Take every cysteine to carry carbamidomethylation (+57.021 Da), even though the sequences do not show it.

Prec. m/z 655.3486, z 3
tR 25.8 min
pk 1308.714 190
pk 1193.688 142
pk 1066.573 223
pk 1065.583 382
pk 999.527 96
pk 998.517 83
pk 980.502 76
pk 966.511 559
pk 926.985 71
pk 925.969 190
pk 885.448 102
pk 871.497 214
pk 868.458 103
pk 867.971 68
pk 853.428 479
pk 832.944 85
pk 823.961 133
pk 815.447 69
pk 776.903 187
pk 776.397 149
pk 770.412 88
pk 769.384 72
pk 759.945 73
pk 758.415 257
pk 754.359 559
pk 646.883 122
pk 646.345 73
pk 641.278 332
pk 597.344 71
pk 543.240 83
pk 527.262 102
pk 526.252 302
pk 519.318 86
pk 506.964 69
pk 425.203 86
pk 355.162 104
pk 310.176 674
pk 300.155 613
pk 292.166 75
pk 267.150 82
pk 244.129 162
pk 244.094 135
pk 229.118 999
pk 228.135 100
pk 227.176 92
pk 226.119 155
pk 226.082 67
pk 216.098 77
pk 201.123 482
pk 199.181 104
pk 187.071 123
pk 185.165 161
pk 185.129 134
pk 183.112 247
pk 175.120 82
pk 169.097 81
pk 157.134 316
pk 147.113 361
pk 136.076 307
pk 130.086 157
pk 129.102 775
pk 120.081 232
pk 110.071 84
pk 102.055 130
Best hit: IDALNEN(+0.98)KVLVLDTDYK
Posterior probability: 0.70
Also possible: IDALN(+0.98)ENKVLVLDTDYK (prob. 0.30)
Precursor neutral mass: 1963.024 Da
Peaks accounted for under the best match:
pk 1308.714 190 (y11)
pk 1193.688 142 (y10)
pk 1066.573 223 (unknown)
pk 1065.583 382 (y9)
pk 999.527 96 (b9 13C)
pk 998.517 83 (b9)
pk 980.502 76 (b9-H2O)
pk 966.511 559 (y8)
pk 926.985 71 (unknown)
pk 925.969 190 (y16^2)
pk 885.448 102 (unknown)
pk 871.497 214 (unknown)
pk 868.458 103 (y15^2)
pk 867.971 68 (unknown)
pk 853.428 479 (y7)
pk 832.944 85 (y14^2)
pk 823.961 133 (unknown)
pk 815.447 69 (unknown)
pk 776.903 187 (y13^2 13C)
pk 776.397 149 (y13^2)
pk 770.412 88 (b14^2)
pk 769.384 72 (unknown)
pk 759.945 73 (unknown)
pk 758.415 257 (unknown)
pk 754.359 559 (y6)
pk 646.883 122 (unknown)
pk 646.345 73 (y11-NH3^2)
pk 641.278 332 (y5)
pk 597.344 71 (y10^2)
pk 543.240 83 (unknown)
pk 527.262 102 (unknown)
pk 526.252 302 (y4)
pk 519.318 86 (unknown)
pk 506.964 69 (unknown)
pk 425.203 86 (y3)
pk 355.162 104 (unknown)
pk 310.176 674 (y2)
pk 300.155 613 (b3)
pk 292.166 75 (y2-H2O)
pk 267.150 82 (unknown)
pk 244.129 162 (int N(+0.98)K)
pk 244.094 135 (int NE)
pk 229.118 999 (b2)
pk 228.135 100 (int LN)
pk 227.176 92 (unknown)
pk 226.119 155 (unknown)
pk 226.082 67 (int NE-H2O)
pk 216.098 77 (int NE-CO)
pk 201.123 482 (a2)
pk 199.181 104 (unknown)
pk 187.071 123 (int DA)
pk 185.165 161 (unknown)
pk 185.129 134 (int AL)
pk 183.112 247 (unknown)
pk 175.120 82 (unknown)
pk 169.097 81 (unknown)
pk 157.134 316 (int AL-CO)
pk 147.113 361 (y1)
pk 136.076 307 (Imm-Y)
pk 130.086 157 (y1-NH3)
pk 129.102 775 (y1-H2O)
pk 120.081 232 (unknown)
pk 110.071 84 (unknown)
pk 102.055 130 (Imm-E)

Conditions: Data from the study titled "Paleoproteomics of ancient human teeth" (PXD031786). The sample material stems from Homo sapiens. Experimental condition: material: ancient tooth. enzyme=trypsin. Measurements were performed with Orbitrap Exploris 480 as the instrument.